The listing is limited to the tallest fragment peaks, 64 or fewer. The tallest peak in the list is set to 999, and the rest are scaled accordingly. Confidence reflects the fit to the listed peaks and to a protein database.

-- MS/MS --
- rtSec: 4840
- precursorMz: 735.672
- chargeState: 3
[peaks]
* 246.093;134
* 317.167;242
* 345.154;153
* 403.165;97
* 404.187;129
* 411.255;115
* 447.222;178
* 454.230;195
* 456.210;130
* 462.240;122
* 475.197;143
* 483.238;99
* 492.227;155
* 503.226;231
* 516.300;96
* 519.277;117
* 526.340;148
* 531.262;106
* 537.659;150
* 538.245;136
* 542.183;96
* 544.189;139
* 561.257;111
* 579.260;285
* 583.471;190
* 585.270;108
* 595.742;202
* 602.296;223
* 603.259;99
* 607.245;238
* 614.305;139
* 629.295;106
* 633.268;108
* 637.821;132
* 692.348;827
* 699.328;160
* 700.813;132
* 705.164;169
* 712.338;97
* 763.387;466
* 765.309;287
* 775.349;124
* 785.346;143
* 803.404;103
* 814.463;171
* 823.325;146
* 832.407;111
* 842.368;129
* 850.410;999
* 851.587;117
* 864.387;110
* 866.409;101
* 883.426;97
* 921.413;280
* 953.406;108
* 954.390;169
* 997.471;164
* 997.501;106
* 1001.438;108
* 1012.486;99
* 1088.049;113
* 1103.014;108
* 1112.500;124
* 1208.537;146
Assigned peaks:
m/z 492.227: y4
m/z 579.260: y5 +S
m/z 692.348: y6 +I
m/z 763.387: y7 +A
m/z 850.410: y8 +S
m/z 997.471: y9 +F
m/z 1112.500: y10 +D
m/z 246.093: b3 +GMG
m/z 345.154: b4 +V
m/z 531.262: b6 +VS
m/z 602.296: b7 +A
m/z 921.413: b10 +FGD
m/z 1208.537: b13 +TAD
m/z 475.197: y4-NH3
m/z 561.257: y5-H2O
m/z 832.407: y8-H2O
Proposed peptide: GMGVVSAFGDTADFSAISEDTK [99%]
Mods: none | Chemical formula: C94H145N23O36S | Calculated mass: 2203.9943 Da | Matched intensity: 40% | Bonds covered: 12 of 21 | Residues the ladder does not order: G1-G3, V5-S6, F8-D10, T11-A12, E19-K22

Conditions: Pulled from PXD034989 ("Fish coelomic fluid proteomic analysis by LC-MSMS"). Proteins were proteolysed with trypsin. Recorded on timsTOF Pro.